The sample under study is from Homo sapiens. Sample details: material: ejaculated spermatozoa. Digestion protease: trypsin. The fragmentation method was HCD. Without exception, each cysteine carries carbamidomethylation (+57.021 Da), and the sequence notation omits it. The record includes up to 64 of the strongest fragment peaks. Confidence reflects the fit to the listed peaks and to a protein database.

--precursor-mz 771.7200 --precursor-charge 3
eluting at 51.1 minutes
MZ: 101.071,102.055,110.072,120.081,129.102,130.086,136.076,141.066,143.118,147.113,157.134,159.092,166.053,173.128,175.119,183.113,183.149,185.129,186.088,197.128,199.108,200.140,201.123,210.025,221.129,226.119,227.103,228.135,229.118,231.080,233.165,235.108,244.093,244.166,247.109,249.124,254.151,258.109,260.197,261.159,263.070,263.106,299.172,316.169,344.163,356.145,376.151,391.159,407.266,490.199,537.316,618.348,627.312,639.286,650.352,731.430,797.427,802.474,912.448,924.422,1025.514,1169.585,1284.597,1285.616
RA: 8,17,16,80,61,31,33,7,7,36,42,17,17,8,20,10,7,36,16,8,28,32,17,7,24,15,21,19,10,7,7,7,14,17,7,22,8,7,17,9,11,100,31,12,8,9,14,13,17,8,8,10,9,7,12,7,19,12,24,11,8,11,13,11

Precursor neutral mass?
The value is 2312.138 Da, the product of (m/z − 1.00728) and 3.

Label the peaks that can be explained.
147.113 y1 +K, 260.197 y2 +L, 407.266 y3 +F, 650.352 y5 +NE, 797.427 y6 +F, 912.448 y7 +D, 1169.585 y10 +GSI, 185.129 b2 +LA, 299.172 b3 +N, 129.102 y1-18, 130.086 y1-17, 157.134 a2, 376.151 IM[Oxidation]D internal, 391.159 FNE internal, 490.199 NIM[Oxidation]D internal, 102.055 immonium E, 120.081 immonium F

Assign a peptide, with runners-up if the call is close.
LANIM[Oxidation]DLNKDGSIDFNEFLK, probability 99%

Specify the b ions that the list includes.
b2 and b3.

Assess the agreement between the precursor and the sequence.
The calculated value is m/z 771.7192, and the resulting error is +1.0 ppm.